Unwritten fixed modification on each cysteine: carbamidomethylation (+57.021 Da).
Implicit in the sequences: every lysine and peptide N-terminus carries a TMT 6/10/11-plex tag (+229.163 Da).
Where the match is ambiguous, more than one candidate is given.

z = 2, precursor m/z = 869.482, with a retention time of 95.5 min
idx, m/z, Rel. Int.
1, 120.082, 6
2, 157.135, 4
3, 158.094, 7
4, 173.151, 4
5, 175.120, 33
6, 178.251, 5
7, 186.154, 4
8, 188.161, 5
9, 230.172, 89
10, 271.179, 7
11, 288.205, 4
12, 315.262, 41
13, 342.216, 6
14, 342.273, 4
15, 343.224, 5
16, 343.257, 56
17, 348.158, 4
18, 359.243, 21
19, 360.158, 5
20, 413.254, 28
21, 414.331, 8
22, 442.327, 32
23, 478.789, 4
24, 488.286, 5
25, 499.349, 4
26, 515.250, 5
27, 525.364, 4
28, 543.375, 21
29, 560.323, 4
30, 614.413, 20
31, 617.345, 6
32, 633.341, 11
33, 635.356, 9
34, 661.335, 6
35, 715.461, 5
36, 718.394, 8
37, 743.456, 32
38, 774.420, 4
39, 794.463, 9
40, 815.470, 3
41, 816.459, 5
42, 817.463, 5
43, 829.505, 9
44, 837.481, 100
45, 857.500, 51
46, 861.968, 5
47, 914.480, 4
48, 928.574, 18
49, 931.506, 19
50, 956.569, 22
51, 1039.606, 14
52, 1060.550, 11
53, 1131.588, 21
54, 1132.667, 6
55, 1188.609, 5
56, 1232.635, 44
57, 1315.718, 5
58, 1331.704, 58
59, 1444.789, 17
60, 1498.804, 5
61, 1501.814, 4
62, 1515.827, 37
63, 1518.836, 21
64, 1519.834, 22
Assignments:
| m/z | ion |
|---|---|
| 175.120 | y1 |
| 288.205 | y2 |
| 359.243 | y3 |
| 488.286 | y4 |
| 635.356 | y5 |
| 343.257 | b1 |
| 442.327 | b2 |
| 543.375 | b3 |
| 614.413 | b4 |
| 743.456 | b5 |
| 857.500 | b6 |
| 956.569 | b7 |
| 158.094 | y1-NH3 |
| 271.179 | y2-NH3 |
| 342.216 | y3-NH3 |
| 617.345 | y5-H2O |
| 718.394 | y6-CH4SO |
| 817.463 | y7-CH4SO |
| 931.506 | y8-CH4SO |
| 1060.550 | y9-CH4SO |
| 1131.588 | y10-CH4SO |
| 1232.635 | y11-CH4SO |
| 1331.704 | y12-CH4SO |
| 525.364 | b3-H2O |
| 1039.606 | b8-CH4SO |
| 1315.718 | b10-CH4SO |
| 315.262 | a1 |
| 414.331 | a2 |
| 715.461 | a5 |
| 829.505 | a6 |
| 928.574 | a7 |
| 837.481 | parent-CH4SO^2 |
| 348.158 | FEA internal |
| 120.082 | immonium F |
| 230.172 | whole tag |
Call: IVTAENVM[Oxidation]FEALR (very strong)
Calculated monoisotopic mass: 1736.9334 Da
Share of listed intensity explained: 77%
Cleavages seen: 12 of 12
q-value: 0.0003
From protein: Transcriptional regulator, GntR family (Dhaf_0088, B8FY52)
Protein positions: 208-220
Organism: Desulfitobacterium hafniense
Observed mass: 1736.949 Da
Peptide ends: one end was not made by the enzyme
Residues whose order the peaks leave open: none

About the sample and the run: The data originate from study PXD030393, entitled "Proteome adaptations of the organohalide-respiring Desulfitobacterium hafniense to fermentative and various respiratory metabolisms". This sample is of Desulfitobacterium hafniense DCB-2 origin. Cell pellets sonicated, SDS-solubilised, FASP digestion with Lys-C/trypsin, TMT10plex labelling, pooled, OFF-Gel fractionation into 12 fractions; nano RP C18 LC on Orbitrap Fusion Lumos, top-speed DDA with HCD. Sample details: strain: DCB-2; material: cells; extract: OFF-Gel peptide fraction; fraction: 02. Digestion protease: trypsin. The instrument in this experiment was Orbitrap Fusion Lumos; ions were fragmented by HCD.